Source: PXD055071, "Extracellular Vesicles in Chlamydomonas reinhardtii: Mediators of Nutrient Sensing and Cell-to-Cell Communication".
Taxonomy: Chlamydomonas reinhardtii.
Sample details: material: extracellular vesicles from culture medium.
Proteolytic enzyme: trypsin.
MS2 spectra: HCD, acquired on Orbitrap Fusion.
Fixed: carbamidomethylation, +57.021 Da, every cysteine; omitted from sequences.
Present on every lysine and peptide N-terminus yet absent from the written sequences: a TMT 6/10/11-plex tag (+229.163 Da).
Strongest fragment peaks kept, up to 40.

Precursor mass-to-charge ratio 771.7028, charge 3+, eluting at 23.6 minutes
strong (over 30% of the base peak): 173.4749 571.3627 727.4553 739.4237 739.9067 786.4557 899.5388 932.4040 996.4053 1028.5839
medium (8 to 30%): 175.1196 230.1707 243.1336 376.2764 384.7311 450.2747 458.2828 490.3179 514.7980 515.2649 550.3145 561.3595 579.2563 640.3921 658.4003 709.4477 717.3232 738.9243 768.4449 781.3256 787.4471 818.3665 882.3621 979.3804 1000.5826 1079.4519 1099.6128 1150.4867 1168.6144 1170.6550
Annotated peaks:
| m/z | ion |
|---|---|
| 175.12 | y1 |
| 230.17 | intact tag |
| 243.13 | internal LE |
| 458.28 | b2 |
| 571.36 | b3 |
| 579.26 | y5 |
| 640.39 | b4-H2O |
| 658.40 | b4 |
| 768.44 | b5-H2O |
| 786.46 | b5 |
| 818.37 | y8-CH4SO |
| 882.36 | y8 |
| 899.54 | b6 |
| 932.40 | y9-CH4SO |
| 979.38 | y9-NH3 |
| 996.41 | y9 |
| 1000.58 | a7 |
| 1028.58 | b7 |
| 1099.61 | b8 |
| 1150.49 | y11-CH4SO |
| 1170.66 | b9 |
Peptide call: EVLSQLEAAM[Oxidation]NTSDGEAM[Oxidation]R (near certain)
Matched intensity: 52% | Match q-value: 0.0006 | Protein match: EF-hand domain-containing protein (CHLRE_17g718900v5, A0A2K3CQ62) | Species: Chlamydomonas reinhardtii | Measured neutral mass: 2312.087 Da